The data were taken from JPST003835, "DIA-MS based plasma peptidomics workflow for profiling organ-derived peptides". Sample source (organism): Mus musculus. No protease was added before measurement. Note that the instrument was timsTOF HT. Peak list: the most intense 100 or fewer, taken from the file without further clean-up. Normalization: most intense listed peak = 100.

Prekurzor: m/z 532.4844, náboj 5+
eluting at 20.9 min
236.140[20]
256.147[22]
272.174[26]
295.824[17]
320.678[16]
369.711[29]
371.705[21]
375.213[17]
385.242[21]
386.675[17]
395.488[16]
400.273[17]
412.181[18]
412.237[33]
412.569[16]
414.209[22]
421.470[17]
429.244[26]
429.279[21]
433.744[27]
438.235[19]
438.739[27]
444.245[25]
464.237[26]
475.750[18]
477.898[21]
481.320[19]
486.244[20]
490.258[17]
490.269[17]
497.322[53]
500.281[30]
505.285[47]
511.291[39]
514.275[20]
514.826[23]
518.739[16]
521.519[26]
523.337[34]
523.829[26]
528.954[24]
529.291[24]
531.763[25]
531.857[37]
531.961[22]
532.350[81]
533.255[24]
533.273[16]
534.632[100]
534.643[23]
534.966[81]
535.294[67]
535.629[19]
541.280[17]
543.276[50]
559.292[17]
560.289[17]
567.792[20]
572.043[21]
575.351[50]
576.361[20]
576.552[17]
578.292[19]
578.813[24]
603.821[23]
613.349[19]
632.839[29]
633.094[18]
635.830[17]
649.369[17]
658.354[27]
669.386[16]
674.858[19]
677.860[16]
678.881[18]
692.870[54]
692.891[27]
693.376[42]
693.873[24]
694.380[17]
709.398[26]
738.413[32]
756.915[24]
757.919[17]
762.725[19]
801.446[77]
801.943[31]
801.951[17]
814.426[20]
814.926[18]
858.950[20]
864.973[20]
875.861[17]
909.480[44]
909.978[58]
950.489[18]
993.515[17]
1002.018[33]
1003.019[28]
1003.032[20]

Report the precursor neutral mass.
Neutral mass: 2657.386 Da; formula: (m/z − 1.00728) × 5.

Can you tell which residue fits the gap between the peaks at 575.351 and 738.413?
Gap of 163.062 observed, consistent with residue mass 163.063 for tyrosine (Y).

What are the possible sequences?
MPKWINATDPSARTLTHYKSAAKA [near certain, 99%]

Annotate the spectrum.
369.711	y7 2+
412.237	int. PKW
429.244	y5-H2O
438.235	y8 2+
490.258	b13 3+
534.632	y15 3+
534.966	y15 3+ isotope
543.276	b4
575.351	y6
709.398	y13 2+
738.413	y7
801.446	y15 2+
801.943	y15 2+ isotope
801.951	y15 2+ isotope
814.426	b22 3+
858.950	y16 2+
909.480	y17 2+
909.978	y17 2+ isotope
993.515	y19-NH3 2+
1002.018	y19 2+

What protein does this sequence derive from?
Asparagine synthetase [glutamine-hydrolyzing] (Asns, Q61024), residues 538 to 561.

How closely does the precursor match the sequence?
Computed m/z 532.4822, giving +4.1 ppm error.

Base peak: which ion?
m/z 534.632 represents y15 3+, namely the last 15 residues (PSARTLTHYKSAAKA), charge 3+.

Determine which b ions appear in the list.
b4, b13 and b22.